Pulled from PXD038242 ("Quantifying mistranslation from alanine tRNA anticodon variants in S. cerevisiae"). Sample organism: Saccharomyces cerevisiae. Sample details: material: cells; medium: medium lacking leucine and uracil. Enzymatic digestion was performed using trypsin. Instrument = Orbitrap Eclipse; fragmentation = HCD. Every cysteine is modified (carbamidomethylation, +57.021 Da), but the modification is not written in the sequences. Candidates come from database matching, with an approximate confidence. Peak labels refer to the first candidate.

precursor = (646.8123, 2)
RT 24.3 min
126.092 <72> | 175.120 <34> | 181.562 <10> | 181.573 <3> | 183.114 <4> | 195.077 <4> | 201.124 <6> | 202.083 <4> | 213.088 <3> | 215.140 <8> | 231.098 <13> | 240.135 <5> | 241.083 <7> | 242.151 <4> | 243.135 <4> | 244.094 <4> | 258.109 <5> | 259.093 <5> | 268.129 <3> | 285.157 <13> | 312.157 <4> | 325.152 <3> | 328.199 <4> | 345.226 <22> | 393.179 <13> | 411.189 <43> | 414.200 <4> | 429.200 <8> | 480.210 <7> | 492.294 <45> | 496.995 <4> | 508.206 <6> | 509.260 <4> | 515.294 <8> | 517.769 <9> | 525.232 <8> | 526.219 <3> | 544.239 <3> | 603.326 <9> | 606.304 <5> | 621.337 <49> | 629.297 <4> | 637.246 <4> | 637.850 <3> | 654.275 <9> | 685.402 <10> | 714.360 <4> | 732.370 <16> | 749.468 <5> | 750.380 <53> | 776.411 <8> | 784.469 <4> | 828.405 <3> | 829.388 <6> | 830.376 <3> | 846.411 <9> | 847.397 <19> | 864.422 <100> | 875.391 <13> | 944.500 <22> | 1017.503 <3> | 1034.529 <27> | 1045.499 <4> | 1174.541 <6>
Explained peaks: 175.120 (y1 +R), 345.226 (y2 +K[Acetyl]), 492.294 (y3 +F), 621.337 (y4 +E), 750.380 (y5 +E), 864.422 (y6 +N), 1034.529 (y7 +K[Acetyl]), 517.769 (y7++), 259.093 (b2 +EE), 429.200 (b3 +K[Acetyl]), 328.199 (y2-NH3), 603.326 (y4-H2O), 732.370 (y5-H2O), 846.411 (y6-H2O), 847.397 (y6-NH3), 1017.503 (y7-NH3), 509.260 (y7-NH3++), 241.083 (b2-H2O), 411.189 (b3-H2O), 525.232 (b4-H2O), 526.219 (b4-NH3), 654.275 (b5-H2O), 231.098 (a2), 244.094 (NE internal), 285.157 (K[Acetyl]N internal), 414.200 (EK[Acetyl]N internal), 126.092 (Imm-K(ac)-NH3)
Peptide candidates: {"EEK[Acetyl]NEEFK[Acetyl]R": "90%"}
Mods: acetylation on K3 and acetylation on K8
Chemical formula: C55H85N15O21
Calculated monoisotopic mass: 1291.6044 Da
Mass error: +4.3 ppm
Protein: Protein ILM1 (ILM1, P47155)
Position in protein: 137-145
Organism: Saccharomyces cerevisiae
Precursor neutral mass: 1291.610 Da